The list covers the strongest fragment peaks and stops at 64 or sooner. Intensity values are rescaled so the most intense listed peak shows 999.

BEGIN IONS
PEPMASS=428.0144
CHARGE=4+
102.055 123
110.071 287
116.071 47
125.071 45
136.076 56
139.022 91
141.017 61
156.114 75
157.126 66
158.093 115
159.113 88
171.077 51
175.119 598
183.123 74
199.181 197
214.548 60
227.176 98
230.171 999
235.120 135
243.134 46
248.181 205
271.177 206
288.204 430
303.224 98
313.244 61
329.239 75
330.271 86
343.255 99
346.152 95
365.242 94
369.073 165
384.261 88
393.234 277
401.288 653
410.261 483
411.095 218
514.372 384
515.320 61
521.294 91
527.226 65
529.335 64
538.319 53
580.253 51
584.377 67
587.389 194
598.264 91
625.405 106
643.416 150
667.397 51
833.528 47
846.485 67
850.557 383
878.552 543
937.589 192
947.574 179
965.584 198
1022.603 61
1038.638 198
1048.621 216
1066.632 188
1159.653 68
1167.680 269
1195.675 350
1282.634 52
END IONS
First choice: (tmt)-YQK(tmt)STELLIR
Confidence: near certain
Molecular formula: C72[13C]8H135N17[15N]2O21
Calculated mass: 1708.0289 Da
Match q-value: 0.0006
Observed mass: 1708.028 Da
Order not fixed by the main ion series: none
Peaks accounted for: 230.171 [tag ion]; 401.288 [y3+]; 175.119 [y1+]; 878.552 [b3+]; 288.204 [y2+]; 514.372 [y4+]; 850.557 [a3+]; 1195.675 [b6+]; 393.234 [b1+]; 1167.680 [a6+]; 1048.621 [b5-H2O+]; 271.177 [y2-NH3+]; 1038.638 [a5+]; 965.584 [b4+]; 199.181 [int(LL-CO)]; 937.589 [a4+]; 1066.632 [b5+]; 947.574 [b4-H2O+]; 643.416 [y5+]; 102.055 [immonium E]; 158.093 [y1-NH3+]; 625.405 [y5-H2O+]; 227.176 [int(LL)]; 365.242 [a1+]; 521.294 [b2+]; 384.261 [y3-NH3+]; 136.076 [immonium Y]; 243.134 [int(EL)]

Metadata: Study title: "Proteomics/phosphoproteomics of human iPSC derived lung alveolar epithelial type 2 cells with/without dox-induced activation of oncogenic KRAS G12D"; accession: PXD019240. organism=Homo sapiens. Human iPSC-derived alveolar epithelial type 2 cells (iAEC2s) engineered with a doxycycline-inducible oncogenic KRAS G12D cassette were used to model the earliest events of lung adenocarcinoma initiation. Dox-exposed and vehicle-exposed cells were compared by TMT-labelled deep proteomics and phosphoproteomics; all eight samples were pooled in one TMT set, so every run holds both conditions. Experimental condition: strain: iPSC line with NKX2-1 GFP and SFTPC tdTomato reporters; material: iPSC-derived alveolar epithelial type 2 cells; genotype: doxycycline-inducible KRAS G12D in AAVS1; extract: whole proteome; tmt mix: doxycycline vs vehicle. The enzyme used for digestion was trypsin. What were the spectra measured on? Q Exactive HF-X. Peaks come from MaxQuant's processed lists, in which most multiply charged fragments are given as 1+.